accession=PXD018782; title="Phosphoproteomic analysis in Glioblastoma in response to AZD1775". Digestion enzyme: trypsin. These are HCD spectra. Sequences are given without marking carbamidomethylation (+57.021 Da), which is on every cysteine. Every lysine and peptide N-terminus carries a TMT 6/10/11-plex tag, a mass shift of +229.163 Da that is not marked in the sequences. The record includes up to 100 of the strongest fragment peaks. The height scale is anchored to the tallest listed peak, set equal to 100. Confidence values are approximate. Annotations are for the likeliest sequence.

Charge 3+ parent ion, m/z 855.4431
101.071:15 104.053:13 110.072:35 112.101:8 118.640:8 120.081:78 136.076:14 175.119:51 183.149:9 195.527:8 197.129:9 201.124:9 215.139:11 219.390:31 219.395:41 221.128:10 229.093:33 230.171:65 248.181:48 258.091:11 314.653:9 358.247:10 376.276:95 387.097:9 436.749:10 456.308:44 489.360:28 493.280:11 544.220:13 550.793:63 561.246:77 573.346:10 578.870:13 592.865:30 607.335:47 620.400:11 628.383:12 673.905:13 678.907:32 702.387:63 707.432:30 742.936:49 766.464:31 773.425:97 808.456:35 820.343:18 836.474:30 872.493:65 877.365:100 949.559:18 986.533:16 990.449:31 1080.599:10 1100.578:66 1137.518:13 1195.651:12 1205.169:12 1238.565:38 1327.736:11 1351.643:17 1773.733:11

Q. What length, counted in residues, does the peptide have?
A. 20 amino acid residues.

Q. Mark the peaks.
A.
| m/z | ion |
|---|---|
| 101.071 | Imm-Q |
| 104.053 | Imm-M |
| 120.081 | Imm-F |
| 175.119 | y1 |
| 197.129 | IT-H2O internal |
| 215.139 | IT internal |
| 229.093 | NN internal |
| 230.171 | tag ion |
| 258.091 | PC internal |
| 544.220 | y4-NH3 |
| 561.246 | y4 |
| 573.346 | b3 |
| 702.387 | b4 |
| 773.425 | b5 |
| 820.343 | y6 |
| 872.493 | b6 |
| 877.365 | y7 |
| 986.533 | b7 |
| 990.449 | y8 |
| 1100.578 | b8 |
| 1137.518 | y9 |
| 1195.651 | b9-H2O |
| 1238.565 | y10 |
| 1351.643 | y11 |

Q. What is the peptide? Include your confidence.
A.
  TLEEAVNNIITFLGMQPCER (very high)